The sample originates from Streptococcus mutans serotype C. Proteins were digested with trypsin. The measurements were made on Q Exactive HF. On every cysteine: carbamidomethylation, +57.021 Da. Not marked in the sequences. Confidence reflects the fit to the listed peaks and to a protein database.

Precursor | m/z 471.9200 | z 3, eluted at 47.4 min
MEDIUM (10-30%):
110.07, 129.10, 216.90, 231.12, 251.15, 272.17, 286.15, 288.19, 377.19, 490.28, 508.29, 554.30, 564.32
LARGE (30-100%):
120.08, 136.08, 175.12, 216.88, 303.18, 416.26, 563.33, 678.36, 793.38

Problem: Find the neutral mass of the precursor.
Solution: With 1.00728 as the proton mass, (m/z − 1.00728) × 3 = 1412.738 Da.

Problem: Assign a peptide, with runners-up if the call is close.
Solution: EKHLIDDFIQR
Estimated confidence: secure, 99%

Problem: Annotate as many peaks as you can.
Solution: 175.12 y1, 303.18 y2, 416.26 y3, 563.33 y4, 678.36 y5, 793.38 y6, 508.29 b4, 286.15 y2-NH3, 377.19 b3-H2O, 490.28 b4-H2O, 251.15 int HL, 110.07 imm. H, 120.08 imm. F

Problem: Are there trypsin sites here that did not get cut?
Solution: Missed after K2; count 1.

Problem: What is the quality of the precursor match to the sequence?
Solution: The error is -2.1 ppm relative to the theoretical m/z of 471.9210.

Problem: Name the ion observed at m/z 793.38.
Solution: Assignment for m/z 793.38: y6, i.e. the last 6 residues (DDFIQR), charge 1+.